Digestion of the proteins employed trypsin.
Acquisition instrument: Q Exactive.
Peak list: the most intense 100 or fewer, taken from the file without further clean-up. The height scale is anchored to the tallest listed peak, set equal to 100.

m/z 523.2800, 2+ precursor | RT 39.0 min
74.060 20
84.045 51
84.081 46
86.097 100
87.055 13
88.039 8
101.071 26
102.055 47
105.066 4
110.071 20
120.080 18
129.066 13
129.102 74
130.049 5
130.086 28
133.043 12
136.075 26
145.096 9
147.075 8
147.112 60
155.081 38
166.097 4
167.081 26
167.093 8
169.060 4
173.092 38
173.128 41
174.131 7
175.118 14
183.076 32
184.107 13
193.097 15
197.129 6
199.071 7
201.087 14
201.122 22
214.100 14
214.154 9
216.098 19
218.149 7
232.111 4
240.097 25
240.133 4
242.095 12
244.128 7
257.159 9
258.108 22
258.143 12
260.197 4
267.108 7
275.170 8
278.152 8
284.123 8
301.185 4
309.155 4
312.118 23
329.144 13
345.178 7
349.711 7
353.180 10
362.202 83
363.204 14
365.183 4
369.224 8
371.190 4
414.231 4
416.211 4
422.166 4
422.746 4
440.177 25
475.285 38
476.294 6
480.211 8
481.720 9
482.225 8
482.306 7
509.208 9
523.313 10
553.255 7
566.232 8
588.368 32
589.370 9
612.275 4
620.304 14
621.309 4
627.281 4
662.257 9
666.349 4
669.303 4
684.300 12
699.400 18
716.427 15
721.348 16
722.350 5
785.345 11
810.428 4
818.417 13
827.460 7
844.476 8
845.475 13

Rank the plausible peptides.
{"EAEQLISQK": "secure, 99%"}

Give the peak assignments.
147.112  y1
275.170  y2
362.202  y3
475.285  y4
588.368  y5
716.427  y6
845.475  y7
201.087  b2
129.102  y1-H2O
130.086  y1-NH3
257.159  y2-H2O
258.143  y2-NH3
345.178  y3-NH3
699.400  y6-NH3
349.711  y6-H2O 2+
827.460  y7-H2O
414.231  y7-H2O 2+
183.076  b2-H2O
312.118  b3-H2O
440.177  b4-H2O
553.255  b5-H2O
666.349  b6-H2O
102.055  a1
173.092  a2
329.144  internal-AEQ
353.180  internal-EQL-H2O
371.190  internal-EQL
84.045  imm E-H2O
84.081  imm K-NH3
86.097  imm L/I
101.071  imm Q
363.204  y3 isotope
589.370  y5 isotope